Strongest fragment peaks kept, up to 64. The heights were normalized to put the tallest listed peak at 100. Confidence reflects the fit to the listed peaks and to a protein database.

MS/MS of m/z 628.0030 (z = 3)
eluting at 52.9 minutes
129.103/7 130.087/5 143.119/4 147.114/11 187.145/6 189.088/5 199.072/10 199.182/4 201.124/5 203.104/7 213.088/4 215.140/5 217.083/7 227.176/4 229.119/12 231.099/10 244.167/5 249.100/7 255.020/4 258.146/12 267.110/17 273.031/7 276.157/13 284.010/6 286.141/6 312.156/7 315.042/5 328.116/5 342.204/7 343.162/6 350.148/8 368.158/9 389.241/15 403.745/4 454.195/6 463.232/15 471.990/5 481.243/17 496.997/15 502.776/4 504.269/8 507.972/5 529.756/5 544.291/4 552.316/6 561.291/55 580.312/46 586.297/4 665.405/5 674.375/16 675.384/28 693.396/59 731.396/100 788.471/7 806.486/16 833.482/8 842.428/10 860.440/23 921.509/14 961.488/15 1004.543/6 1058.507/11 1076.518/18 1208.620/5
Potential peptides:
#1 EHTLVLLDTEGLGDIEK (almost certain, 99%)
PTMs: none
Precursor mass error: +7.5 ppm
Cleavages seen: 15 of 16
Order not fixed by the main ion series: E1-H2
Assigned peaks:
129.103/7(y1-H2O) 130.087/5(y1-NH3) 143.119/4(n/a) 147.114/11(y1) 187.145/6(int TL-CO) 189.088/5(int DT-CO) 199.072/10(int DT-H2O) 199.182/4(int LL-CO) 201.124/5(int LD-CO) 203.104/7(int TE-CO) 213.088/4(int TE-H2O) 215.140/5(int TL) 217.083/7(int DT) 227.176/4(int LL) 229.119/12(int LD) 231.099/10(int TE) 244.167/5(n/a) 249.100/7(b2-H2O) 255.020/4(n/a) 258.146/12(y2-H2O) 267.110/17(b2) 273.031/7(n/a) 276.157/13(y2) 284.010/6(n/a) 286.141/6(int LGD) 312.156/7(n/a) 315.042/5(n/a) 328.116/5(n/a) 342.204/7(int LLD) 343.162/6(int GLGD) 350.148/8(b3-H2O) 368.158/9(b3) 389.241/15(y3) 403.745/4(b7++) 454.195/6(n/a) 463.232/15(b4-H2O) 471.990/5(n/a) 481.243/17(b4) 496.997/15(n/a) 502.776/4(b9-H2O++) 504.269/8(y4) 507.972/5(n/a) 529.756/5(y10-H2O++) 544.291/4(n/a) 552.316/6(a5) 561.291/55(y5) 580.312/46(b5) 586.297/4(y11-H2O++) 665.405/5(a6) 674.375/16(y6) 675.384/28(b6-H2O) 693.396/59(b6) 731.396/100(y7) 788.471/7(b7-H2O) 806.486/16(b7) 833.482/8(n/a) 842.428/10(y8-H2O) 860.440/23(y8) 921.509/14(b8) 961.488/15(y9) 1004.543/6(b9-H2O) 1058.507/11(y10-H2O) 1076.518/18(y10) 1208.620/5(b11)

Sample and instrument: Source organism: Homo sapiens. The method of fragmentation was HCD.